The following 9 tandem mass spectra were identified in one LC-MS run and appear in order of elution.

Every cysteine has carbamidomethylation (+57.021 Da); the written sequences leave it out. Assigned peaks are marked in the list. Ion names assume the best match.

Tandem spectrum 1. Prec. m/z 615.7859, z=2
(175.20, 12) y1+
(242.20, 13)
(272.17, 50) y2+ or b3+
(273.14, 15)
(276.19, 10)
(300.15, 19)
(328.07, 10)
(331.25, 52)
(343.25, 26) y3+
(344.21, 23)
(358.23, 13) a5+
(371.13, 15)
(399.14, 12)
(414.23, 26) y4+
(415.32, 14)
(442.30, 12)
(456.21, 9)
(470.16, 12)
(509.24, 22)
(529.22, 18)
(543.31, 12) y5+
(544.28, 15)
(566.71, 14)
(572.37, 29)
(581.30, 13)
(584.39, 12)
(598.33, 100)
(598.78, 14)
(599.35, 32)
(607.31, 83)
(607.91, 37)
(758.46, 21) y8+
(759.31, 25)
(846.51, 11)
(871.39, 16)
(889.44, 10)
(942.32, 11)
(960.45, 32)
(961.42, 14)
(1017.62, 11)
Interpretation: VDGGGSGSAEAAPR
Certainty: 0.99
Alternatives: nothing close
Intensity explained: 18%; Precursor neutral mass: 1229.557 Da

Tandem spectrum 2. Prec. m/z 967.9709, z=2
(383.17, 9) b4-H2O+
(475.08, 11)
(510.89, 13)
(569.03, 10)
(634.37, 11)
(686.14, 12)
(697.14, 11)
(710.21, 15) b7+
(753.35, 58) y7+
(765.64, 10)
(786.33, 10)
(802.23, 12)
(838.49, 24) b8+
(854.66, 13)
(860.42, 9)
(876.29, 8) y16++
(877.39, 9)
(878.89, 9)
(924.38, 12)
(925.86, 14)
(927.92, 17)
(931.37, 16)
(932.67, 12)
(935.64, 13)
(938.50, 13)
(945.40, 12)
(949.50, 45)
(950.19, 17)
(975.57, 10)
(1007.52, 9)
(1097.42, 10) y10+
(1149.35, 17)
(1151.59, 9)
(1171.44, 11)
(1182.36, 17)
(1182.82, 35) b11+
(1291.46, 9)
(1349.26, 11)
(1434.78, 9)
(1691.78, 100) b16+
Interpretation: LATDTAHQSQEPPSLDPK
Certainty: 0.90
Alternatives: nothing close
Intensity explained: 39%; Precursor neutral mass: 1933.927 Da

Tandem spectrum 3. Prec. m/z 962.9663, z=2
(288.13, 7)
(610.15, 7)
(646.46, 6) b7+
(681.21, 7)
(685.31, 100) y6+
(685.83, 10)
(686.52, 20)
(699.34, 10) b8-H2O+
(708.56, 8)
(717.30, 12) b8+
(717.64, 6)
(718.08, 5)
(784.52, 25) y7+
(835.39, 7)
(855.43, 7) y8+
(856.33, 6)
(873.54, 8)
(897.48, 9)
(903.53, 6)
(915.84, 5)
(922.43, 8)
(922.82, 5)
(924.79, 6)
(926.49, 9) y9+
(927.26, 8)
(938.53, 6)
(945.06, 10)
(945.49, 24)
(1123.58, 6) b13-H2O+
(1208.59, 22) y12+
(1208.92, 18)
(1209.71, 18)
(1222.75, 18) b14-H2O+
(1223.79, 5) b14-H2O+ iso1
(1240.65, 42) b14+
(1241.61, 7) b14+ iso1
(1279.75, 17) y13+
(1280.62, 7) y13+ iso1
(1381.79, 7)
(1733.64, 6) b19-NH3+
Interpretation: AGDAETTAPNAAAVPVENAR
Certainty: 0.90
Alternatives: nothing close
Intensity explained: 57%; Precursor neutral mass: 1923.918 Da

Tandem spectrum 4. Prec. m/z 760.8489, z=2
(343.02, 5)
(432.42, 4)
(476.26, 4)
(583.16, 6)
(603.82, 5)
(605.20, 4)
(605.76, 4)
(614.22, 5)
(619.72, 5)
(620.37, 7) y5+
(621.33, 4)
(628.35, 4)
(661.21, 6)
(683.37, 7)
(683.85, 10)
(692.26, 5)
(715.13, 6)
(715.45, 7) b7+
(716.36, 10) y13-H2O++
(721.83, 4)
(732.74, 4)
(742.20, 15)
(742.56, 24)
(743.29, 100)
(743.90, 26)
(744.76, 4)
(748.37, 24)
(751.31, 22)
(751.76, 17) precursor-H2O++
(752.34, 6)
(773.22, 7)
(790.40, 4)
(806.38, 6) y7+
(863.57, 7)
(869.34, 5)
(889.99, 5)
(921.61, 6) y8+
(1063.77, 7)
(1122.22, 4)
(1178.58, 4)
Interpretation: AQSAEIDGEAQVM(ox)R
Certainty: 0.90
Alternatives: nothing close
Intensity explained: 13%; Precursor neutral mass: 1519.683 Da

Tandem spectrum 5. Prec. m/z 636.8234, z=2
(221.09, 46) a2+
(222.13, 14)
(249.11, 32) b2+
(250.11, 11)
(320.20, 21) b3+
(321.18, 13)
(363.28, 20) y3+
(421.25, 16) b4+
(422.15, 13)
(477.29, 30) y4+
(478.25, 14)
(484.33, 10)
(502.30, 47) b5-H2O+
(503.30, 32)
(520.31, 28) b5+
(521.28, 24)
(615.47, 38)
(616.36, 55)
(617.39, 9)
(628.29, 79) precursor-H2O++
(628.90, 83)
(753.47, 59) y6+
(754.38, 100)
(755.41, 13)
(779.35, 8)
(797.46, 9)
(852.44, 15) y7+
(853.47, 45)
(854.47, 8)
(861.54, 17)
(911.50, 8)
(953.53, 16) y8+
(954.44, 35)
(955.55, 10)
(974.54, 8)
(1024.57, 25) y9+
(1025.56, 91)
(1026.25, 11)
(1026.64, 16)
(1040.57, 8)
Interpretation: TFATVLYNSEK
Certainty: 0.99
Alternatives: nothing close
Intensity explained: 38%; Precursor neutral mass: 1271.632 Da

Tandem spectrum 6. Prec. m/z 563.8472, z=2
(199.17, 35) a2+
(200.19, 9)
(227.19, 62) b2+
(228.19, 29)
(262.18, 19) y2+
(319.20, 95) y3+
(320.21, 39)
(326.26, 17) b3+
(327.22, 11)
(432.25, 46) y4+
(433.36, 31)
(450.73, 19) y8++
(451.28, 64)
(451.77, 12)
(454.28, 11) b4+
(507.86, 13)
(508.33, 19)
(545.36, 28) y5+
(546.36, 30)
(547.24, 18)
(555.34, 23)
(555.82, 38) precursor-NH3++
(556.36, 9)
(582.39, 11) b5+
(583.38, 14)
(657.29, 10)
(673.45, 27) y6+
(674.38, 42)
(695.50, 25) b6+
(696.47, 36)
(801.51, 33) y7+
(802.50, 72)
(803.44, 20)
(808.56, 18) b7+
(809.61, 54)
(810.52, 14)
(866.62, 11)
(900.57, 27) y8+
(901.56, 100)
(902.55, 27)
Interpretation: ILVQQIIGSR
Certainty: 0.99
Alternatives: nothing close
Intensity explained: 42%; Precursor neutral mass: 1125.680 Da

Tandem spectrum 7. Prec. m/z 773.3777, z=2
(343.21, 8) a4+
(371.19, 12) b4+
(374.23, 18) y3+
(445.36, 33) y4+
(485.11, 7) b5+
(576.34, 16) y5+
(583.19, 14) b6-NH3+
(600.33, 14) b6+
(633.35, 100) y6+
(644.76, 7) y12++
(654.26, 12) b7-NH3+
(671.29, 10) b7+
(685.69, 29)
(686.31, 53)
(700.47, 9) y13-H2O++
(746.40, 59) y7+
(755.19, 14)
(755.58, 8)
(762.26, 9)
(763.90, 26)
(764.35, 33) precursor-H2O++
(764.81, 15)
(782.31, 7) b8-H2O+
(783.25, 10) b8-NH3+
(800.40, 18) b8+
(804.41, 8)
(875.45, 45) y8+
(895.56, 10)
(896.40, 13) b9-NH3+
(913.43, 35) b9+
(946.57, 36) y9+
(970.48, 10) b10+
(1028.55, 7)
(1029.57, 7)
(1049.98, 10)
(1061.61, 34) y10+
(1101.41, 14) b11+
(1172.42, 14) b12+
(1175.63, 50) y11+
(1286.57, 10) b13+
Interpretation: AGELNDAELGMANLK
Certainty: 0.99
Alternatives: nothing close
Intensity explained: 77%; Precursor neutral mass: 1544.741 Da

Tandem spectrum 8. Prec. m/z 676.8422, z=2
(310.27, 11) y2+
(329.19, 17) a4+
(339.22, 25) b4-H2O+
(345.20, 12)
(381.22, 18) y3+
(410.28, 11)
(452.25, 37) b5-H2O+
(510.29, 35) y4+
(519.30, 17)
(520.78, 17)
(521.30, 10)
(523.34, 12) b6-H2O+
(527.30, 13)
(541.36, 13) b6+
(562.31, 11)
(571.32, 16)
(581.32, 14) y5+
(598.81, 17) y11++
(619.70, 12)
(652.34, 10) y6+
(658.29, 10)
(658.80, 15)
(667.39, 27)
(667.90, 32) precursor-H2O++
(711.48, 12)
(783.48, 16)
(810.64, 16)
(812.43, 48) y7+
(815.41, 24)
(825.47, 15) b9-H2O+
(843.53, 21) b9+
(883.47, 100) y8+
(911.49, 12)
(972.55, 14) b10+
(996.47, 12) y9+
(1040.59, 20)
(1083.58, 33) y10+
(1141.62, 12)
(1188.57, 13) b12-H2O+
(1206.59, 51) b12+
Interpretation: GVISIACAAEAYK
Certainty: 0.99
Alternatives: nothing close
Intensity explained: 66%; Precursor neutral mass: 1351.670 Da

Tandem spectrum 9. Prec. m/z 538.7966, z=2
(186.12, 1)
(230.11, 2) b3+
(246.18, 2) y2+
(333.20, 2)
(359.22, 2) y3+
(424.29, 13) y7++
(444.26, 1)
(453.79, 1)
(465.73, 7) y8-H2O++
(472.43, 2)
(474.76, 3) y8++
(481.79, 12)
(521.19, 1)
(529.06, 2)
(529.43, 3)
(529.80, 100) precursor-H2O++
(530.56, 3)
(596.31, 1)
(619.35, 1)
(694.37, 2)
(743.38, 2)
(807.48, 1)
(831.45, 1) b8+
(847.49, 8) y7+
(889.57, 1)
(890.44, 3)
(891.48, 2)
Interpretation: AGTPMFLLAR
Certainty: 0.99
Alternatives: nothing close
Intensity explained: 77%; Precursor neutral mass: 1075.579 Da

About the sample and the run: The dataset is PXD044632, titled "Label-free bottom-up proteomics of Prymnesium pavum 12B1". The biological material was derived from Prymnesium parvum. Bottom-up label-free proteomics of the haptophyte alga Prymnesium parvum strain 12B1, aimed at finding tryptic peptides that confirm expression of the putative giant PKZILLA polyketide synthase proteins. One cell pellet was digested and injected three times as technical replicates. Sample details: strain: 12B1; material: lyophilized cell pellet; extract: tryptic peptides (urea/SDS lysate). Digest: trypsin. Spectra from Orbitrap Fusion, fragmentation method CID. Fragment tolerance: 0.5 m/z.